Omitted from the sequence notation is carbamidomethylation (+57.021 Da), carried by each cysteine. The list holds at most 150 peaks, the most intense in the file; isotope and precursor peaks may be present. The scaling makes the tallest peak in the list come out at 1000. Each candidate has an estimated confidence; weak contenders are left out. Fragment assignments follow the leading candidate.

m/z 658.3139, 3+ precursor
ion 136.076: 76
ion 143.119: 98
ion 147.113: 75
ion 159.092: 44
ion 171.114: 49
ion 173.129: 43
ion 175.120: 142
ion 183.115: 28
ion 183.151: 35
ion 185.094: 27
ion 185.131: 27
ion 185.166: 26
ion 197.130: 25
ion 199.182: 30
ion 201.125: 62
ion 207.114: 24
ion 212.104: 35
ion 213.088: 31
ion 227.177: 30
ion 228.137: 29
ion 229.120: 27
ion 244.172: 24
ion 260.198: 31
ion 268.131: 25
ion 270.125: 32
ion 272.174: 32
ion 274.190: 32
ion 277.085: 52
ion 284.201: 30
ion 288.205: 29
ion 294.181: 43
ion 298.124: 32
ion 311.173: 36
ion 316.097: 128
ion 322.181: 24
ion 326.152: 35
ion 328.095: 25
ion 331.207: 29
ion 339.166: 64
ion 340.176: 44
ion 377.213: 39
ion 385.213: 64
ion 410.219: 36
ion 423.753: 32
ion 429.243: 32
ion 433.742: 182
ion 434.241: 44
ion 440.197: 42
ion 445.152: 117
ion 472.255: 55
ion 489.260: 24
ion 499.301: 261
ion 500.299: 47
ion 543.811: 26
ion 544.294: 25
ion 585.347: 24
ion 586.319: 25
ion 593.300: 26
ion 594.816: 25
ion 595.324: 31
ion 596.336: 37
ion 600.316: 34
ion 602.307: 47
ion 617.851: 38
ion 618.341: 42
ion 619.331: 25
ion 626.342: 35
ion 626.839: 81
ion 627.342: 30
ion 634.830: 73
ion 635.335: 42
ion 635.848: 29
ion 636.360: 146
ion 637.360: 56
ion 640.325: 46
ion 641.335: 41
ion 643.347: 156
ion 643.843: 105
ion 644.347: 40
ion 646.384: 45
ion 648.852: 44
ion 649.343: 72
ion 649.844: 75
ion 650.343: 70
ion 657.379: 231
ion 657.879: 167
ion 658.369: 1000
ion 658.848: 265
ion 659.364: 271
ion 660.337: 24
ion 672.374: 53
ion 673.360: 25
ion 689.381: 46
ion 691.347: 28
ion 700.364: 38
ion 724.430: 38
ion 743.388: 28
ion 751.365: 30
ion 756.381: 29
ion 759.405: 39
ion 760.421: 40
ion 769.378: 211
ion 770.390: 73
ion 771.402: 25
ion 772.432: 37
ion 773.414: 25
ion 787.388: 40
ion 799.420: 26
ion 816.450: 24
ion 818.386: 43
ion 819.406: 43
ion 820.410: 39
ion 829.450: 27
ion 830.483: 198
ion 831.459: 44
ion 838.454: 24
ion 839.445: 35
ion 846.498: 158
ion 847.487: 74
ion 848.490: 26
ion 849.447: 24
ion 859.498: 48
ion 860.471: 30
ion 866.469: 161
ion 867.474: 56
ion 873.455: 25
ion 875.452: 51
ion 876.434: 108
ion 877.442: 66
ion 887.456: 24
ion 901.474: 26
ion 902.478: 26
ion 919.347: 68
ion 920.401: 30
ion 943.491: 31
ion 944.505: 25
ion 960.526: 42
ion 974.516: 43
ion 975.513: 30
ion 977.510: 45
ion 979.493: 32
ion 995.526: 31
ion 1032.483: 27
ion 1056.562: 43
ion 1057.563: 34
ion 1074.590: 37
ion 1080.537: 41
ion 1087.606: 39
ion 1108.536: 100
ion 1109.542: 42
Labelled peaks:
ion	m/z
Imm-W	159.092
y1	175.120
a2	270.125
y2	288.205
b2	298.124
y7^2	423.753
b3	445.152
y8-NH3^2	472.255
y4	499.301
y10^2	594.816
y5-NH3	619.331
y11-NH3^2	634.830
y11-NH3^2+i	635.335
y5	636.360
y5+i	637.360
y11^2	643.347
y11^2+i	643.843
y11^2+2i	644.347
y12^2	700.364
y13-NH3^2	756.381
y7	846.498
y9	1074.590
Rank 1: (pyro)-QWM(ox)ENPNNNPIHPNLR, 99%
Calculated mass: 1971.9010 Da | Precursor mass error: +9.6 ppm | Share of listed intensity explained: 18% | Backbone bonds with an ion: 11 of 15 | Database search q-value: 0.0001 | Source protein: Aminopeptidase N (ANPEP, P15144) | Residues: 778-793 | Taxon: Homo sapiens | Measured neutral mass: 1971.920 Da | Order taken from the database: Q1-W2, P10-I11, P13-N14

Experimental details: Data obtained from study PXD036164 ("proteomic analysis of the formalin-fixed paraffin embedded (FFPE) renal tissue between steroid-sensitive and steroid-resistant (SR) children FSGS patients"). Biological source: Homo sapiens. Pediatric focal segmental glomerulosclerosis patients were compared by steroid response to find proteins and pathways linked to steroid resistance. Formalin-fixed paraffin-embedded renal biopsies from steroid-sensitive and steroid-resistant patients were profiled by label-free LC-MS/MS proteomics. Recorded for this sample: material: kidney biopsy, formalin-fixed paraffin-embedded; clinical group: focal segmental glomerulosclerosis (children). Proteolysis: trypsin. These are HCD spectra acquired on Q Exactive HF.